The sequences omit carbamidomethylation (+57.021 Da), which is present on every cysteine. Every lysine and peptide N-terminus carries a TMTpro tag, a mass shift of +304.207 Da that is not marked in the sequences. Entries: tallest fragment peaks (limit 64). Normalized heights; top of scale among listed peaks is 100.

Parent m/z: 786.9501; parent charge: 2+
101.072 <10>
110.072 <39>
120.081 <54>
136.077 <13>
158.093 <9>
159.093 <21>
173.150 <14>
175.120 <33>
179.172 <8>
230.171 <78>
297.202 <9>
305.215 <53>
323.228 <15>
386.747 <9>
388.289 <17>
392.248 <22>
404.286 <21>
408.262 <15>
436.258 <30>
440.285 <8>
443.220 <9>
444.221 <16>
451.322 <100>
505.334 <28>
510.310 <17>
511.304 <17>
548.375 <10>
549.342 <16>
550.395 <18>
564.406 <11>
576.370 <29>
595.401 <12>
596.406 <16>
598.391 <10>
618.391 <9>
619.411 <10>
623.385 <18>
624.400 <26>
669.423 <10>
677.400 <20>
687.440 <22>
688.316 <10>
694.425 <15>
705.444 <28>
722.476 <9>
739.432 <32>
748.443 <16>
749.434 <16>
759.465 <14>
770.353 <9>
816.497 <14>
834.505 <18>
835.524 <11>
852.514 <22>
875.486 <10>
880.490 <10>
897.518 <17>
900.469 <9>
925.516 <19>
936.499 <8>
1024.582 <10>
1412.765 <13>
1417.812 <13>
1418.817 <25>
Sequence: MLQAMGWK - high
Modifications: only the fixed ones
Elemental formula: C59[13C]14H119N13[15N]4O16S2
Intensity explained: 24%
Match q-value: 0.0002
Residues whose order the peaks leave open: none
Ion assignments: y1 (451.322); cleaved tag (305.215); b1 (436.258); Imm-W (159.093); b3 (677.400); b4 (748.443); b2 (549.342); a1 (408.262); y3 (694.425); Imm-Q (101.072); b6 (936.499)

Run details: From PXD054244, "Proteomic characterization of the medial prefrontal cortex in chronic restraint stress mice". Taxon: Mus musculus. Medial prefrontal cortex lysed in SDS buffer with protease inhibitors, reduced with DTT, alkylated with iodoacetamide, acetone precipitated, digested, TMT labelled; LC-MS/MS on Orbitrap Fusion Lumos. The peptides come from proteins digested with trypsin. MS used: Orbitrap Fusion Lumos.